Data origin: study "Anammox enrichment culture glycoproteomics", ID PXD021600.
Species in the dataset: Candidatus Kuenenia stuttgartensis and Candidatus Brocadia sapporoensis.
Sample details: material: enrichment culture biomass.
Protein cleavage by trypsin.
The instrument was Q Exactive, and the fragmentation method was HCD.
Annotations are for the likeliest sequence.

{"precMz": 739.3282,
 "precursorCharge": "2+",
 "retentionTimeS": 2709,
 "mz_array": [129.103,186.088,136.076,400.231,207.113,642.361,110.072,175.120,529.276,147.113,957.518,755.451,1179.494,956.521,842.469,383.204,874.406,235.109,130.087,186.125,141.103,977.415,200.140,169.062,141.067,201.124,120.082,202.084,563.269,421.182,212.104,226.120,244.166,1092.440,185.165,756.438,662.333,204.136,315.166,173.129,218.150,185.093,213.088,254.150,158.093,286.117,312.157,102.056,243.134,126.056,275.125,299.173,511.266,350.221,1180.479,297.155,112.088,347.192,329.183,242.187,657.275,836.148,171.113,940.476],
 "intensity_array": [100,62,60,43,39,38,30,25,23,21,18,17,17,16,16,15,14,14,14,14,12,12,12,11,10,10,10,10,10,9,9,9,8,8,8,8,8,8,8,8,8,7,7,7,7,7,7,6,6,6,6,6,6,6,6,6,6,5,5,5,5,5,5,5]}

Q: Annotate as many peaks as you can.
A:
mz,ion
102.056,imm E
129.103,y1-H2O
130.087,y1-NH3
147.113,y1
158.093,a2
169.062,b2-NH3
186.088,b2
200.140,y2-H2O
201.124,y2-NH3
218.150,y2
297.155,NLS-H2O internal
299.173,b3
312.157,PDV internal
315.166,NLS internal
329.183,y3-H2O
347.192,y3
563.269,y5
657.275,PDVSEE internal
662.333,y6
874.406,y8
977.415,y9
1092.440,y10
1179.494,y11

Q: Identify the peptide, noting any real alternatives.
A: ANLSDCPDVSEEAK
Probability correct: 0.99

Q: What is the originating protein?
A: Corrinoid/iron-sulfur protein large subunit (acsC_1, A0A2C9CDH8, Kuenenia stuttgartiensis), residues 37 to 50 (shared; other genes: 2).

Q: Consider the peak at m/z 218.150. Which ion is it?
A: mz=218.150; ion=y2; description=the last 2 residues (AK), charge 1+

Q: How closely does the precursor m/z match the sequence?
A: By calculation the m/z is 739.3274, which means an error of +1.1 ppm.